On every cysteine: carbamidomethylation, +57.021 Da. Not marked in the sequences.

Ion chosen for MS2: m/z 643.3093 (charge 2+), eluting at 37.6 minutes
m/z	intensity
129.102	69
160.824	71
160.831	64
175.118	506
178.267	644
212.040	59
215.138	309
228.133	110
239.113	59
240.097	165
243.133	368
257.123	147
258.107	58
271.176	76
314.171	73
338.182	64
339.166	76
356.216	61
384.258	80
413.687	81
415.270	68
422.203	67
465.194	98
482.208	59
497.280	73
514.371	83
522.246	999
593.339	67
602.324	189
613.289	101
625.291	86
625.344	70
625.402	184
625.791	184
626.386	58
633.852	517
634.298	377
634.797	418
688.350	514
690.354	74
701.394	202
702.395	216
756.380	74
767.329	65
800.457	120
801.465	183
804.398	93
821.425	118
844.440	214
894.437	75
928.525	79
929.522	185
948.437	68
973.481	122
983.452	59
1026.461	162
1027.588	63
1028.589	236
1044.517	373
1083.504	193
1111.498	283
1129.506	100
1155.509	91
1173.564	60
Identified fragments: y1 (175.118); y2 (338.182); y5 (593.339); y7 (821.425); y9 2+ (522.246); b2 (243.133); b3 (314.171); b4 (465.194); b9 (948.437); b10 (1111.498); y6-NH3 (690.354); y7-NH3 (804.398); y9-NH3 (1026.461); y10-NH3 (1155.509); a2 (215.138); a10 (1083.504); p-H2O 2+ (634.298); p-NH3 2+ (634.797)
Interpretation: LEAENNLAAYR, carrying a sodium ion in place of a proton (+21.982 Da) at an undetermined site
Reliability: very likely, 90%
Source protein: Glial fibrillary acidic protein (GFAP, A0A2I3NFW1); Measured neutral mass: 1284.604 Da

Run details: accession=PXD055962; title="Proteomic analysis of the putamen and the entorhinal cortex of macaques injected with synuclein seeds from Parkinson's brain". Conditions of this sample: organism: Papio (baboon). The protease used was trypsin. Instrument: Orbitrap Fusion Lumos, HCD.